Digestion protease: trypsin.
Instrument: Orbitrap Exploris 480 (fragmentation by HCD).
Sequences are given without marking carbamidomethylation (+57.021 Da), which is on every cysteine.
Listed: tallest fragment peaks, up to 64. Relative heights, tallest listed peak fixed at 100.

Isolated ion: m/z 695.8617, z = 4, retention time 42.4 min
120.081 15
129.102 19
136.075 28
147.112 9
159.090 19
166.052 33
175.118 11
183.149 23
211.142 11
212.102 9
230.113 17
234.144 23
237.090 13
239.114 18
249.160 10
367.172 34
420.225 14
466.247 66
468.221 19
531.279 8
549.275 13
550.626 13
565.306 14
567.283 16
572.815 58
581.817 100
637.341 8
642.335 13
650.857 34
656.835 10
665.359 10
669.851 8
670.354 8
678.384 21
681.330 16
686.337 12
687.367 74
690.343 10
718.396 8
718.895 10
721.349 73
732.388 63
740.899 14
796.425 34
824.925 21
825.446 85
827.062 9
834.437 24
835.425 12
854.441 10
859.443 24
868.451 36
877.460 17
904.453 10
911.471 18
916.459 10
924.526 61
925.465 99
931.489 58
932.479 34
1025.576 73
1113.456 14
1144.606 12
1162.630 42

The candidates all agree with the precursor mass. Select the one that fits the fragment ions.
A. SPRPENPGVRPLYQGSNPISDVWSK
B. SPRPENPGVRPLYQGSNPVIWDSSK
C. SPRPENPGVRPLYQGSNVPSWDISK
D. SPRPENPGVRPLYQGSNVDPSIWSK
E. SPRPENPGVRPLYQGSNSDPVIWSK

A, namely SPRPENPGVRPLYQGSNPISDVWSK.

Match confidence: near certain
Peak assignments: 129.102: y1-18, 136.075: imm. Y, 147.112: y1, 159.090: imm. W, 183.149: internal-PL-28, 211.142: internal-PL, 212.102: internal-NP, 234.144: y2, 420.225: y3, 466.247: y8^2+, 531.279: b14^3+, 549.275: b5-18, 567.283: b5, 642.335: b12-17^2+, 650.857: b12^2+, 681.330: b6, 687.367: b19^3+, 721.349: y6, 732.388: b13^2+, 796.425: b14^2+, 824.925: b15^2+, 834.437: y7, 859.443: b16-18^2+, 868.451: b16^2+, 916.459: b9-18, 925.465: b17^2+, 931.489: y8